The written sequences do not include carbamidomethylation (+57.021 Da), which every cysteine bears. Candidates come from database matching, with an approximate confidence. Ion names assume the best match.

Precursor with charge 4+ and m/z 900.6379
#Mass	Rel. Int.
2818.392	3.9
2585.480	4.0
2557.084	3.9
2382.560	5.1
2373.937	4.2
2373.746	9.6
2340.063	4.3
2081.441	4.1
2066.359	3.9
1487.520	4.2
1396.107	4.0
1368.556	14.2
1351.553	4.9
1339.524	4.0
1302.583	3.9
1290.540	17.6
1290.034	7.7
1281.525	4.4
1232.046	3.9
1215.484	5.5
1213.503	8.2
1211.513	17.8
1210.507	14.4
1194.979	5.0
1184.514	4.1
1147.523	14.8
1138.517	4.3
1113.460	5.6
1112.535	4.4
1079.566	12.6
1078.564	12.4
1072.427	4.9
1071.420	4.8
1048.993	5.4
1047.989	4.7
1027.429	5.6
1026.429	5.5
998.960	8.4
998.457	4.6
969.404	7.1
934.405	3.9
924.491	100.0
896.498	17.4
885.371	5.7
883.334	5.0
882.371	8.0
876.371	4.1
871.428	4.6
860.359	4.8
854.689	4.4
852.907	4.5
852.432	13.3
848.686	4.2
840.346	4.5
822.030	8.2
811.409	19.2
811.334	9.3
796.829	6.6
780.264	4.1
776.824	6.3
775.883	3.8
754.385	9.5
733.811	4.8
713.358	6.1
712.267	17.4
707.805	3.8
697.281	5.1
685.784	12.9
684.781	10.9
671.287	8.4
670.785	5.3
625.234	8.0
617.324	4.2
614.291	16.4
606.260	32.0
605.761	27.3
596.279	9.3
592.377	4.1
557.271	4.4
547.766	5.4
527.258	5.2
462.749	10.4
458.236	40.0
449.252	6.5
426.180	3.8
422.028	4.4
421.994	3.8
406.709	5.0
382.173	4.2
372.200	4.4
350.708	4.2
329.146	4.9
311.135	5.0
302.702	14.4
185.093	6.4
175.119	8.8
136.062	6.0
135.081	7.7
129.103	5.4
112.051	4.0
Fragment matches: y(1) +R at 175.119; y(4) +PGE at 458.236; y(5) +S[Phospho] at 625.234; y(6) +S at 712.267; y(7) +V at 811.334; y(8) +A at 882.371; y(9) +S at 969.404; y(10) +G at 1026.429; y(11) +S at 1113.460; y(12) +P at 1210.507; y(12)++ at 605.761; b(4) at 372.200; b(8) at 754.385; b(9) +G at 811.409; b(10) +L at 924.491; b(10)++ at 462.749; b(12) +PG at 1078.564; y(5)-H3PO4 at 527.258; y(6)-H3PO4 at 614.291; y(7)-H3PO4 at 713.358; y(9)-H3PO4 at 871.428; y(12)-H3PO4 at 1112.535; b(27)-NH3 at 2557.084; a(10) at 896.498; int PS at 185.093; int PSGS at 329.146; y(12)++ iso1 at 606.260; y(10) iso1 at 1027.429; b(12) iso1 at 1079.566; y(12) iso1 at 1211.513
Peptide call: SAGRPDAVGLPGPGGS[Phospho]EDTASDVSEPSGSAVSS[Phospho]PGER
How sure: 25%
Next best: SAGRPDAVGLPGPGGSEDTAS[Phospho]DVSEPSGSAVSS[Phospho]PGER (25%); SAGRPDAVGLPGPGGSEDTASDVS[Phospho]EPSGSAVSS[Phospho]PGER (20%); SAGRPDAVGLPGPGGSEDT[Phospho]ASDVSEPSGSAVSS[Phospho]PGER (15%)
Protein: Isoform LCRMP-1 of Dihydropyrimidinase-related protein 1 (CRMP1, Q14194-2); Position in protein: 66-102; Precursor neutral mass: 3598.522 Da

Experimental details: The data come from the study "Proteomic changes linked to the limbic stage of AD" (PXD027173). Derived from Homo sapiens. Experimental condition: material: brain tissue, hippocampal formation; clinical group: Alzheimer's disease (Braak stage III-IV); extract: Fe(III)-IMAC phosphopeptide enrichment. Proteolytic enzyme: trypsin. Tandem mass spectra were obtained on Q Exactive HF by means of HCD fragmentation.